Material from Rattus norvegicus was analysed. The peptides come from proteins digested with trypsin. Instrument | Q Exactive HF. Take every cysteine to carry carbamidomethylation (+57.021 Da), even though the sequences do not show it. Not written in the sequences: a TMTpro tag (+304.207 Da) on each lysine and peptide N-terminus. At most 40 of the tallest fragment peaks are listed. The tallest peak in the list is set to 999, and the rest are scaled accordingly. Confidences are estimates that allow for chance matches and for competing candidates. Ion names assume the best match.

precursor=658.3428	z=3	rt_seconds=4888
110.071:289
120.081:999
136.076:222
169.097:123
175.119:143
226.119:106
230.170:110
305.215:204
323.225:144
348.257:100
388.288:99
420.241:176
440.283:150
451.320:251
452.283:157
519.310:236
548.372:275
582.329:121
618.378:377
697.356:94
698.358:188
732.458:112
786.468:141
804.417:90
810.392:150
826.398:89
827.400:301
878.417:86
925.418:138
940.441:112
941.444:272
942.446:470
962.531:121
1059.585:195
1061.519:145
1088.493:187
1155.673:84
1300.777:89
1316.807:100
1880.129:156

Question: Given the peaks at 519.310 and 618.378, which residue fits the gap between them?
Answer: Peak-to-peak difference 99.068; matches valine (V), residue mass 99.068.

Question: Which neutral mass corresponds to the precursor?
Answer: Take the m/z, subtract 1.00728, multiply what remains by 3, and you get 1972.007 Da.

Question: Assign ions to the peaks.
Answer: 175.12 (y1 +R); 810.39 (y6); 925.42 (y7 +D); 420.24 (b1 +D); 519.31 (b2 +V); 618.38 (b3 +V); 786.47 (b5 +PA); 120.08 (Imm-F); 136.08 (Imm-Y); 305.22 (cleaved tag)

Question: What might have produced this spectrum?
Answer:
1) DVVPAVYDCTLNFR	firm, 99%

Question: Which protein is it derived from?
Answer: 1-acyl-sn-glycerol-3-phosphate acyltransferase delta (Agpat4, Q924S1), residues 220 to 233.

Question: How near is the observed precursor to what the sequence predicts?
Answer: The deviation from the calculated m/z of 658.3422 is +0.9 ppm.

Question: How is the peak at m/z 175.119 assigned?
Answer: m/z 175.119 is due to y1, that is, the last residue (R), charge 1+.